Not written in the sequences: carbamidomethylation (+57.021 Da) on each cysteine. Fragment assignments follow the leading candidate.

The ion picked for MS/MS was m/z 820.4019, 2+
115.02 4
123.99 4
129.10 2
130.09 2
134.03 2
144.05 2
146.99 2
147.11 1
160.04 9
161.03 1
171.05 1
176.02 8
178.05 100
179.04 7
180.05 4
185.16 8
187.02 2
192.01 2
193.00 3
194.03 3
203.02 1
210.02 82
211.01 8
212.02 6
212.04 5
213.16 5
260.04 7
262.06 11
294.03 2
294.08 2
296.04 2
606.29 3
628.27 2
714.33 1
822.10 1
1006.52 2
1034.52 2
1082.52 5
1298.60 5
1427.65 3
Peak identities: 147.11: y1 +K, 606.29: y6, 1298.60: y13, 1427.65: y14 +E, 714.33: y14^2, 213.16: b2 +LV, 1034.52: b10, 129.10: y1-H2O, 130.09: y1-NH3, 185.16: a2, 1006.52: a10
Possible sequences:
1. LVESEGGLVQPGSSMK with a sodium ion in place of a proton (+21.982 Da); the site is not settled 40%

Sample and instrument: The sample analysed here came from Mus musculus. Recorded for this sample: strain: C57BL/6J; material: testis; time: 8 weeks of age; extract: calmodulin immunoprecipitation eluate. Digestion protease: trypsin. MS/MS acquired on Q Exactive HF. Note that fragments of known charge are reported as if singly charged.